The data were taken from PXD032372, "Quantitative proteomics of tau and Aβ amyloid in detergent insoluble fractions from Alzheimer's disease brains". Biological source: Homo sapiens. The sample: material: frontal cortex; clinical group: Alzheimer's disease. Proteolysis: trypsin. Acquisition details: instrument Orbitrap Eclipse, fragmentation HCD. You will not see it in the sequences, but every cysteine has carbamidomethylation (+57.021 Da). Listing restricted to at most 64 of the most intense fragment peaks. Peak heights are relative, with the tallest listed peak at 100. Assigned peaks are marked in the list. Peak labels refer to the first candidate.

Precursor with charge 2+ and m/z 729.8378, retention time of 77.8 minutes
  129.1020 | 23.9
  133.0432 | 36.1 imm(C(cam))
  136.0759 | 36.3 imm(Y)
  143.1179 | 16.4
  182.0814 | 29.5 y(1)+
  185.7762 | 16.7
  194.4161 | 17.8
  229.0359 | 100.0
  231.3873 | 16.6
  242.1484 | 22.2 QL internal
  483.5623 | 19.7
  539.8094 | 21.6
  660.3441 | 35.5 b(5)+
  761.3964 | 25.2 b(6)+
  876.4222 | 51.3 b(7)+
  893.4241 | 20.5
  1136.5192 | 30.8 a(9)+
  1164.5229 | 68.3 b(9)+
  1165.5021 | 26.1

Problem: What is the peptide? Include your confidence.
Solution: DRFQLTDCQIY
Match confidence: confident

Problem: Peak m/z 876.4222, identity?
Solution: m/z: 876.4222 | Ion: b(7)+ | Description: the first 7 residues (DRFQLTD), charge 1+

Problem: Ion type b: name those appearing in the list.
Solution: b5, b6, b7 and b9.